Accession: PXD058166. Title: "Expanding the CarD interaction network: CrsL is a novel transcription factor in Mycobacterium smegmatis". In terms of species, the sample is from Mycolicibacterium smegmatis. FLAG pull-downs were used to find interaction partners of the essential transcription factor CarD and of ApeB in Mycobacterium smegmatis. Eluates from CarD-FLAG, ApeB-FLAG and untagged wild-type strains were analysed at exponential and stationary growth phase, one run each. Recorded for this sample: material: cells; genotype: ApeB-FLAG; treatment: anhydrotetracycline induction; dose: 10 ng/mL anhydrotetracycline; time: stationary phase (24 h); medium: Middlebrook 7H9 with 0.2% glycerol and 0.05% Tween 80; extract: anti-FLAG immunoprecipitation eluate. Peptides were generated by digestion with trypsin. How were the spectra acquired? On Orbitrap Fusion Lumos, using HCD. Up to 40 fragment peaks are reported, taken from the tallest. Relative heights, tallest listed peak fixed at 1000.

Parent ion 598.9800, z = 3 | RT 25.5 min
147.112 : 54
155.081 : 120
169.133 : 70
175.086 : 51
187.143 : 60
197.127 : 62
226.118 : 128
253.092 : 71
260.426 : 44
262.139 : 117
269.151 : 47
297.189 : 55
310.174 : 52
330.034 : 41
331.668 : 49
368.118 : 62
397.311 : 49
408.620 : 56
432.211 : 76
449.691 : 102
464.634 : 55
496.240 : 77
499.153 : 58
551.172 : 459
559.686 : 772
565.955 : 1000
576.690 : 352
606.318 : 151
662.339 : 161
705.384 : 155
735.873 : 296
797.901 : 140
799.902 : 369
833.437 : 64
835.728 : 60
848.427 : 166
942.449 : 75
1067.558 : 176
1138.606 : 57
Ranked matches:
* VPGAFGQAPHQVSASVSR (99%)
Mods: none
Molecular formula: C78H123N25O24
Intensity explained: 47%
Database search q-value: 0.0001
Source protein: Lipoprotein LpqB (lpqB, A0QTK4)
Location: 339-356
Organism: Mycolicibacterium smegmatis
Precursor neutral mass: 1793.918 Da
Residues whose order the peaks leave open: G3-A4, G6-A8, P9-H10, S13-R18
Fragment assignments:
147.112 : 54 unknown
155.081 : 120 unknown
169.133 : 70 a2
175.086 : 51 unknown
187.143 : 60 unknown
197.127 : 62 b2
226.118 : 128 internal PGA
253.092 : 71 unknown
260.426 : 44 unknown
262.139 : 117 unknown
269.151 : 47 unknown
297.189 : 55 unknown
310.174 : 52 unknown
330.034 : 41 unknown
331.668 : 49 unknown
368.118 : 62 unknown
397.311 : 49 unknown
408.620 : 56 unknown
432.211 : 76 unknown
449.691 : 102 unknown
464.634 : 55 unknown
496.240 : 77 unknown
499.153 : 58 unknown
551.172 : 459 unknown
559.686 : 772 unknown
565.955 : 1000 y17^3
576.690 : 352 unknown
606.318 : 151 y6
662.339 : 161 y13^2
705.384 : 155 y7
735.873 : 296 y14^2
797.901 : 140 unknown
799.902 : 369 y16^2
833.437 : 64 y8
835.728 : 60 unknown
848.427 : 166 y17^2
942.449 : 75 unknown
1067.558 : 176 y10
1138.606 : 57 unknown